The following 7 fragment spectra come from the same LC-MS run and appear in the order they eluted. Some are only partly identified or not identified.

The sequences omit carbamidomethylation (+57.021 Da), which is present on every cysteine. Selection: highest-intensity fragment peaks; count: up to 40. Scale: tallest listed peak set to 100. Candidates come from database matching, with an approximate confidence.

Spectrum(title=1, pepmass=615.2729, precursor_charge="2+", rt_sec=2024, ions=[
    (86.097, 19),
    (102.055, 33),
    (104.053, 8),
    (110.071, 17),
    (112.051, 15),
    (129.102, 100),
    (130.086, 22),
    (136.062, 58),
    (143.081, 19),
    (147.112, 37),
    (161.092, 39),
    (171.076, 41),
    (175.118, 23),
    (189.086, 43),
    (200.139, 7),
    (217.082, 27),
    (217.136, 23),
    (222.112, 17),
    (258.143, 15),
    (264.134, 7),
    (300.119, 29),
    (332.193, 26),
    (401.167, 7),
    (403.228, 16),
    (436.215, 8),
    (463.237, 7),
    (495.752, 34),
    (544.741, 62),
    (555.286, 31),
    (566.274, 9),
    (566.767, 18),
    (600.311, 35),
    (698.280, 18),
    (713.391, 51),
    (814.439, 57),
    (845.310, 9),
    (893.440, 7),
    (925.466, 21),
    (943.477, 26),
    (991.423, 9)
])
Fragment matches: y1-H2O (129.102); y8-H3PO4 (814.439); y7-H3PO4 (713.391); b2 (189.086); b2-H2O (171.076); a2 (161.092); y1 (147.112); y6-H3PO4 (600.311); immonium E (102.055); b3-H2O (300.119); internal SE (217.082); y3 (332.193); y9-H3PO4 (943.477); y1-NH3 (130.086); immonium L/I (86.097); y6 (698.280); y4 (403.228); y2-NH3 (258.143); b4-H2O (401.167)
Candidate sequences:
#1 TSETLS[Phospho]QAGQK, almost certain
Intensity explained: 61%
Observed mass: 1228.531 Da
Order not fixed by the main ion series: T1-S2, E3-L5, S6-Q7, G9-Q10

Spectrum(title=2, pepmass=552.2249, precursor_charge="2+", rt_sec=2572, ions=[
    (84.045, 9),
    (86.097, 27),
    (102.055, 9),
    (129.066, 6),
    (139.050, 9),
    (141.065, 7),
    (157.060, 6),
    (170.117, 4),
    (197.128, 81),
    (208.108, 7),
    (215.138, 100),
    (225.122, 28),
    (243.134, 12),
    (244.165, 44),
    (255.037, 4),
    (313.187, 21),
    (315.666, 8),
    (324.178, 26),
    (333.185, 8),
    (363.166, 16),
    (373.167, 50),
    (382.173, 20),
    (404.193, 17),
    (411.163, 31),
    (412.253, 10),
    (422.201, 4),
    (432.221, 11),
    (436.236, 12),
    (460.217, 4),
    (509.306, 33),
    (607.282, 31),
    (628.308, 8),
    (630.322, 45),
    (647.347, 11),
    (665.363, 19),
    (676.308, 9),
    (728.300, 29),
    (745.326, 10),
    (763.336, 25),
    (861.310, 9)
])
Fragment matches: a2 (215.138); internal PV (197.128); y2 (244.165); y5-H3PO4 (509.306); y3 (411.163); y5 (607.282); b2-H2O (225.122); immonium L/I (86.097); y7-H3PO4 (763.336); y3-H3PO4 (313.187); y7-H3PO4^2+ (382.173); b2 (243.134); y4-H3PO4 (412.253); immonium E-H2O (84.045); a1 (102.055); y6-H3PO4 (676.308); y7 (861.310); internal SS[Phospho] (255.037)
Candidate sequences:
#1 ELSS[Phospho]PVS[Phospho]PK, highly likely
Intensity explained: 61%
Observed mass: 1102.435 Da
Order not fixed by the main ion series: E1-L2, S3-S4, P5-V6, P8-K9

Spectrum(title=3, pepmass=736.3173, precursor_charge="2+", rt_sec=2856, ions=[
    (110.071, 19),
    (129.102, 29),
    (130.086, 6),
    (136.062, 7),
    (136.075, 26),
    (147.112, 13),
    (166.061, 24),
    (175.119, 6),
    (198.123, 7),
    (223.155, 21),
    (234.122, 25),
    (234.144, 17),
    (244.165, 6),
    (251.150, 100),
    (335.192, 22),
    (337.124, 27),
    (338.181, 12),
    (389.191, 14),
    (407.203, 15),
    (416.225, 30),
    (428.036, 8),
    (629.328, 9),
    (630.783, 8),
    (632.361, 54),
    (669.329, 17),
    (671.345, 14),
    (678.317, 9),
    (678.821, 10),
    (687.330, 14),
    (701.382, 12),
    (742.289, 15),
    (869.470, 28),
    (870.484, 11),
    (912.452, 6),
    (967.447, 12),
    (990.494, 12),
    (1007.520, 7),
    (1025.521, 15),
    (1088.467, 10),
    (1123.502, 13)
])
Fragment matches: b2 (251.150); y6 (632.361); y1-H2O (129.102); y9-H3PO4 (869.470); y3 (335.192); a2 (223.155); immonium H (110.071); y2 (234.144); b4-H3PO4 (407.203); b7-H3PO4 (742.289); precursor-H3PO4^2+ (687.330); y1 (147.112); y11-H3PO4 (1123.502); y9 (967.447); b3 (338.181); y7-H3PO4 (701.382); y12-H3PO4^2+ (630.783); y1-NH3 (130.086)
Candidate sequences:
#1 LHSS[Phospho]PAS[Phospho]PSLTSK, almost certain
Intensity explained: 58%
Observed mass: 1470.620 Da
Order not fixed by the main ion series: L1-H2, P5-S7, P8-L10

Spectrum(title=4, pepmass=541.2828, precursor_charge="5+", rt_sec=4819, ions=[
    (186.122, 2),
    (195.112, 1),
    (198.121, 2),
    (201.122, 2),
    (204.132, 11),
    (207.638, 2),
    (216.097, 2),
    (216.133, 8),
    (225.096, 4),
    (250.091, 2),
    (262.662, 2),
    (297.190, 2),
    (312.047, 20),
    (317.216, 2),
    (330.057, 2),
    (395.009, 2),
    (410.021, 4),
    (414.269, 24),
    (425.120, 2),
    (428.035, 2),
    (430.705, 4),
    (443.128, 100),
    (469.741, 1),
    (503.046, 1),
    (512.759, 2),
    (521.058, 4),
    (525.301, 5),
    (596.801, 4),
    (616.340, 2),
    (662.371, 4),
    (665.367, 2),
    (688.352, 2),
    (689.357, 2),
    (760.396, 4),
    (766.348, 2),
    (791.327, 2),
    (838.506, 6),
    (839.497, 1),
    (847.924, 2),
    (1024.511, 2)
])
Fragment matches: y4 (414.269); y2 (204.132); b2 (216.133); y8 (838.506); y5-NH3 (525.301); b11^2+ (596.801); y3 (317.216); b9^2+ (512.759); b13-NH3^2+ (688.352); internal PAK (297.190); y4^2+ (207.638); y2-H2O (186.122); b2-H2O (198.121); b9 (1024.511)
Candidate sequences:
#1 SKSQQQLHSPALSPAHS[Phospho]PAKQPLGK, about even
#2 SKSQQQLHSPALS[Phospho]PAHSPAKQPLGK, less likely
Observed mass: 2701.378 Da

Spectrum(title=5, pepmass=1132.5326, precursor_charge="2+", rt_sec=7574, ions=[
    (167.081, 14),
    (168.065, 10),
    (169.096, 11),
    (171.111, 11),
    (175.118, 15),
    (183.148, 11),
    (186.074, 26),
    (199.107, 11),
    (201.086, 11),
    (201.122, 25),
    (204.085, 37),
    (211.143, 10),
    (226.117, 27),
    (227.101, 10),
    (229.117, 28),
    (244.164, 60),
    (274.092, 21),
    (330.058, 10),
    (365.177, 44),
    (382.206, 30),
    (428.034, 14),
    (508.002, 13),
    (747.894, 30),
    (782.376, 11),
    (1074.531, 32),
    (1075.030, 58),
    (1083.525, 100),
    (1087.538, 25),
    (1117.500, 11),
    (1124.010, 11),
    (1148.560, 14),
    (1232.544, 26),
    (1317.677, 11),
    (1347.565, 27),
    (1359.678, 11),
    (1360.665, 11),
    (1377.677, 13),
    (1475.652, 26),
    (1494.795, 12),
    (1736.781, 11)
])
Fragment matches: y2 (244.164); y11 (1347.565); y10 (1232.544); y12 (1475.652); y12-H3PO4 (1377.677); y9 (1117.500); b2 (171.111); precursor-NH3^2+ (1124.010)
Candidate sequences:
#1 VAEQTFIKDDYLETLSS[Phospho]PK, about even
#2 VAEQTFIKDDYLET[Phospho]LSSPK, less likely
#3 VAEQTFIKDDYLETLS[Phospho]SPK, less likely
#4 VAEQTFIKDDYLETIS[Phospho]SPK, less likely
Observed mass: 2263.051 Da

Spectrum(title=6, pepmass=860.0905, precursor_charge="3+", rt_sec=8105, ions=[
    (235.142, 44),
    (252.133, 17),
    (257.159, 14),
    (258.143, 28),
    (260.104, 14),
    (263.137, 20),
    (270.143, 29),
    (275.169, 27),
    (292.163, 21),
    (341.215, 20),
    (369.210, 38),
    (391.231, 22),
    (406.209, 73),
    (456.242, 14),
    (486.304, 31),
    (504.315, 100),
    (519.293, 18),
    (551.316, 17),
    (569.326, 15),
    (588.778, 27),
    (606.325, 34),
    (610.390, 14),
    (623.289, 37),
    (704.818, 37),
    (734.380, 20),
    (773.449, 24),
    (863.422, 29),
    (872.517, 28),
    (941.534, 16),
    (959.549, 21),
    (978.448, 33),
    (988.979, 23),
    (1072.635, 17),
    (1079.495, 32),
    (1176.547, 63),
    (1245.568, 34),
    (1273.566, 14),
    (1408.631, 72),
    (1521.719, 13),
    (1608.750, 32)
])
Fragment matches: b4 (504.315); y3 (406.209); y12-H3PO4 (1408.631); y10 (1176.547); a2 (235.142); internal PTAV (369.210); y11-H3PO4^2+ (623.289); y12-H3PO4^2+ (704.818); y5 (606.325); y11-H3PO4 (1245.568); y8 (978.448); y9 (1079.495); y14-H3PO4 (1608.750); b4-H2O (486.304); internal PTA (270.143); y7 (863.422); y2-NH3 (258.143); b8 (872.517); y10^2+ (588.778); y2 (275.169); b7 (773.449); y18-H3PO4^2+ (988.979); b3 (391.231); b9 (959.549); internal YK (292.163); b2 (263.137); y6 (734.380); y4 (519.293); b10 (1072.635); internal PTA-H2O (252.133); b9-H2O (941.534); internal PTAVSL (569.326); internal PTAVS (456.242); internal MQ (260.104); y2-H2O (257.159); y13-H3PO4 (1521.719)
Candidate sequences:
#1 VYKLPTAVSLYS[Phospho]PTDEQSIMQK, almost certain
Intensity explained: 95%
Observed mass: 2577.250 Da
Order not fixed by the main ion series: V1-Y2, P5-A7, Y11-S12, Q21-K22

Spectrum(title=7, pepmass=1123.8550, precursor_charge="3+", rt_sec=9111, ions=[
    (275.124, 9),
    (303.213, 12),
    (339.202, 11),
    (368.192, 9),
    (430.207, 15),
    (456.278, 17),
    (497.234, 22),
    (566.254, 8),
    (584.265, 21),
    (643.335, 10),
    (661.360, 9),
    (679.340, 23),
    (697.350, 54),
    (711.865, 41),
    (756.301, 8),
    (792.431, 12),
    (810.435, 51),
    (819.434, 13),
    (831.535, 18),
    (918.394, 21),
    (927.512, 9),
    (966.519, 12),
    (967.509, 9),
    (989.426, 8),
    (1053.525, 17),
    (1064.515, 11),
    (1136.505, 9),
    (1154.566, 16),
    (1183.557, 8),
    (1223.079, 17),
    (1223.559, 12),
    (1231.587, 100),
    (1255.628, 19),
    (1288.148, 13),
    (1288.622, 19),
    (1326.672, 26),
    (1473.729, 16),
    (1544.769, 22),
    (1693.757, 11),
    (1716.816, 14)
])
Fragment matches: y24^2+ (1231.587); b8-H3PO4 (697.350); b9-H3PO4 (810.435); y13 (1326.672); b6-H3PO4 (497.234); y15 (1544.769); b7-H3PO4 (584.265); y12 (1255.628); y24-NH3^2+ (1223.079); y10 (1053.525); y14 (1473.729); y11 (1154.566); internal PGFQ (430.207); y17 (1716.816); y8 (819.434); y25^2+ (1288.148); y9 (966.519); y2 (303.213); b17-NH3 (1693.757); b5-H3PO4 (368.192); y6 (661.360)
Candidate sequences:
#1 LGGS[Phospho]AESLIPGFQSTQGDAFATTSFSAGTAEKR, more likely than not
#2 LGGSAES[Phospho]LIPGFQSTQGDAFATTSFSAGTAEKR, less likely
Observed mass: 3368.543 Da

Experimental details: The study's record names Macaca mulatta and Rattus norvegicus. The proteins were cleaved with trypsin. The instrument in this experiment was Q Exactive.